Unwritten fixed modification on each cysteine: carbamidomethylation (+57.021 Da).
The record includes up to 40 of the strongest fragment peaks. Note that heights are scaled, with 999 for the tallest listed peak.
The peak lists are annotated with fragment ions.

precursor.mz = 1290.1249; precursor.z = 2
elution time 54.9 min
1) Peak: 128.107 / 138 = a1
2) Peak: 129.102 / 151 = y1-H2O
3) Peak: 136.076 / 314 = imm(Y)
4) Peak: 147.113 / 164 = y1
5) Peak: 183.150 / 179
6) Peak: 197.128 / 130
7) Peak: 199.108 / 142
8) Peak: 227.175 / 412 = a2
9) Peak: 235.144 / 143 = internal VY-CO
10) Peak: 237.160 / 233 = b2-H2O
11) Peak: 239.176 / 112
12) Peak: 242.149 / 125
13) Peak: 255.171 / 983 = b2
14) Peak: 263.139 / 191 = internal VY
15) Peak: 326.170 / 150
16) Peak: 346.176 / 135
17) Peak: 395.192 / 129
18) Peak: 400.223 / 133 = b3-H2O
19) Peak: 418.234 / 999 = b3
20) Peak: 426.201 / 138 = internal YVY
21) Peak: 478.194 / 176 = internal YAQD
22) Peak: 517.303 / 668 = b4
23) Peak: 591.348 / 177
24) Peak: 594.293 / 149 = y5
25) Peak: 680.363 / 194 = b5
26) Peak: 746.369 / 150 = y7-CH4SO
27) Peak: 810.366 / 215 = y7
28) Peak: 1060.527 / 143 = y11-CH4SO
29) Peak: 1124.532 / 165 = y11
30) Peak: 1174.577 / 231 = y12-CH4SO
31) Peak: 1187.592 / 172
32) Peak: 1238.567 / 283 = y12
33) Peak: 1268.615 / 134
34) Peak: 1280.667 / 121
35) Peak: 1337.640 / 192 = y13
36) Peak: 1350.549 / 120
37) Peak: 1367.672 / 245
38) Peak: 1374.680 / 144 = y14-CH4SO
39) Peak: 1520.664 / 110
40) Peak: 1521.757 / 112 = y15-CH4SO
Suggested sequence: [Acetyl]-LVYVYAQDFTVNGGSLSETM[Oxidation]AQK
Match confidence: 40%

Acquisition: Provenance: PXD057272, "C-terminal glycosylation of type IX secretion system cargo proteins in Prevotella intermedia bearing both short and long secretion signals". Sample species: Prevotella intermedia ATCC 25611 = DSM 20706. Sample details: strain: ATCC 25611; medium: brain-heart infusion and tryptic soy broth with hemin, vitamin K and cysteine; time: 24 h growth. The proteins were cleaved with trypsin. Data were collected on Orbitrap Fusion Lumos.